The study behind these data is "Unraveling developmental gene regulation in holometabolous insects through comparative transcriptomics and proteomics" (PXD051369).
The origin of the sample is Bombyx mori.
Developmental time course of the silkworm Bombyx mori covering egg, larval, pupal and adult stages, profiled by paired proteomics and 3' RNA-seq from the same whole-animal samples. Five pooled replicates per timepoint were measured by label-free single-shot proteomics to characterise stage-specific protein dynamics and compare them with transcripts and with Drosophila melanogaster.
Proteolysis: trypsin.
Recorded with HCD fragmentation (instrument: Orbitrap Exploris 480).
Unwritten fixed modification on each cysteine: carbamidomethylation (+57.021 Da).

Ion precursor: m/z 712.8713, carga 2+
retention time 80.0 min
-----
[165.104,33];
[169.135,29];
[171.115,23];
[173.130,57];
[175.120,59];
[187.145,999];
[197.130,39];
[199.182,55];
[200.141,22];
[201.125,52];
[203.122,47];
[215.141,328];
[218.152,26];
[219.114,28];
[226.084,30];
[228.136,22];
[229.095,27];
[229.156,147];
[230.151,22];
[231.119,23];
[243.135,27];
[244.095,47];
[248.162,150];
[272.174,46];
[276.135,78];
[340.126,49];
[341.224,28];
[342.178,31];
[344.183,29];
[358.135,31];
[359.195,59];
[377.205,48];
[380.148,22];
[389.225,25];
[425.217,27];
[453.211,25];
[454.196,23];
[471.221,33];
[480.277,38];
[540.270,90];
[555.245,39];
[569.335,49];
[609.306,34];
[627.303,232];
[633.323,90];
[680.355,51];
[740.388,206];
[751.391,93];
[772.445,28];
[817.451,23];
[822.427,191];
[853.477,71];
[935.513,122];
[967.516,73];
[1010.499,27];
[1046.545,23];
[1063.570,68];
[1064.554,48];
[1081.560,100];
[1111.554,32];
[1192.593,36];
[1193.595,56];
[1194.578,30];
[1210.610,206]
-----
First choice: TLENNLLSYETK
ID confidence: 99%
Chemical formula: C62H101N15O23 | Mass error: +6.0 ppm | Backbone bonds with an ion: 9 of 11 | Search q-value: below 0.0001 | Protein: DNA repair protein RAD50 (A0A8R2LWW5) | Organism: Bombyx mori | Observed mass: 1423.728 Da
Fragment ions: 173.13: int LS-CO, 187.15: a2, 197.13: b2-H2O, 200.14: int NL-CO, 201.13: int LS, 215.14: b2, 226.08: int EN-H2O, 228.14: int NL, 229.10: int NN, 230.15: y2-H2O, 243.14: int LE, 244.10: int EN, 248.16: y2, 341.22: int NLL, 342.18: int NNL, 344.18: b3, 359.20: y3-H2O, 377.21: y3, 380.15: int SYE, 471.22: int LENN, 540.27: y4, 555.25: b5-NH3, 627.30: y5, 740.39: y6, 853.48: y7, 967.52: y8, 1081.56: y9, 1192.59: y10-H2O, 1210.61: y10